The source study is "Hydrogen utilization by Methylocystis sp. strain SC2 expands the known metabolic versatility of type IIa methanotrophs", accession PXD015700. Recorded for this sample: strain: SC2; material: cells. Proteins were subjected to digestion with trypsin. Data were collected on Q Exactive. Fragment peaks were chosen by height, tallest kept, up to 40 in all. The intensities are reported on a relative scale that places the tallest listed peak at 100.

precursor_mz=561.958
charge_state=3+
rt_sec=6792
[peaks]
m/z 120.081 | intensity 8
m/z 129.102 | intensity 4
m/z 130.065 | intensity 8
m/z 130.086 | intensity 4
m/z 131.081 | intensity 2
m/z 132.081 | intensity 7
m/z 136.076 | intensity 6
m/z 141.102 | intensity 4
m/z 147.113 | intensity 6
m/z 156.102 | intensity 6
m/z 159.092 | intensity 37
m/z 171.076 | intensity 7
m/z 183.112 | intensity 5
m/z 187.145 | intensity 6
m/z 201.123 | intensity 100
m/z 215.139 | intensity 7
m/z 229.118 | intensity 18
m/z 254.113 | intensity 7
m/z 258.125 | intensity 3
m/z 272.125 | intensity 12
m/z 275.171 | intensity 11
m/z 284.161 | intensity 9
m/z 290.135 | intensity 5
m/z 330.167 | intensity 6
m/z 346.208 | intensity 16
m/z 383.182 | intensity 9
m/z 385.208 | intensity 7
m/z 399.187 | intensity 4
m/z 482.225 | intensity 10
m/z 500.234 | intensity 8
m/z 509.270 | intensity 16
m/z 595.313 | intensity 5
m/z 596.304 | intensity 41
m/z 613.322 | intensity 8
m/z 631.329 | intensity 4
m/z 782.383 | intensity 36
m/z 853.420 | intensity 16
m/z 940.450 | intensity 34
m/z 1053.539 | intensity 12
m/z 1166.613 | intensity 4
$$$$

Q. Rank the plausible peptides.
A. DITSTLLSAWSYAGAK
Estimated probability: 99%
Runners-up: none close

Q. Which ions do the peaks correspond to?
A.
129.102,y1-18
130.086,y1-17
136.076,imm. Y
147.113,y1
159.092,imm. W
187.145,int IT-28
201.123,a2
215.139,int IT
229.118,b2
258.125,int AW
272.125,int TST-18
275.171,y3
290.135,int TST
330.167,b3
346.208,y4
383.182,y7-17^2+
399.187,b4-18
500.234,b5-18
509.270,y5
596.304,y6
613.322,b6-18
631.329,b6
782.383,y7
853.420,y8
940.450,y9
1053.539,y10
1166.613,y11